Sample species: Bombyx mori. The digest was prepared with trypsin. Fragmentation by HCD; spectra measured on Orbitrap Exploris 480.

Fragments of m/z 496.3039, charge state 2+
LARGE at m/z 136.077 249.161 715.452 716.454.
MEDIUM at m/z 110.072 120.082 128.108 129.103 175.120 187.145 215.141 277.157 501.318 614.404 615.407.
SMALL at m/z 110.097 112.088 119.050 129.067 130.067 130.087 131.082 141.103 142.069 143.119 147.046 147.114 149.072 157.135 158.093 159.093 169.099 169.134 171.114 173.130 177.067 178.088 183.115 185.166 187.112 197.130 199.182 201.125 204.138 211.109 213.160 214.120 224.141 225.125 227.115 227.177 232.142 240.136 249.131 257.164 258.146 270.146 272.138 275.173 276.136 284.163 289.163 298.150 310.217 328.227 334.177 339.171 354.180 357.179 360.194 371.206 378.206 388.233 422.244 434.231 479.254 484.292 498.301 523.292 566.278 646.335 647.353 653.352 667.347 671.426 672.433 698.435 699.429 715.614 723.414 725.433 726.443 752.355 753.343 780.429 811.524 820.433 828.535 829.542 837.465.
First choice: YITIIVNR
Estimated confidence: 0.99
Molecular formula: C46H78N12O12
Share of listed intensity explained: 50%
Bonds covered: 7 of 7
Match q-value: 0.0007
Identified fragments: R-NH3 immonium 112.088 | Y immonium 136.077 | y(1)-NH3 158.093 | y(1) 175.120 | internal IV-CO 185.166 | internal IT-CO 187.145 | internal IT-H2O 197.130 | internal II-CO 199.182 | internal IV 213.160 | internal VN 214.120 | internal IT 215.141 | internal II 227.177 | a(2) 249.161 | y(2)-NH3 272.138 | b(2) 277.157 | y(2) 289.163 | internal ITI-H2O 310.217 | internal ITI 328.227 | b(3)-H2O 360.194 | y(3)-NH3 371.206 | b(3) 378.206 | y(3) 388.233 | y(4)-NH3 484.292 | y(4) 501.318 | y(5) 614.404 | y(6) 715.452 | y(7) 828.535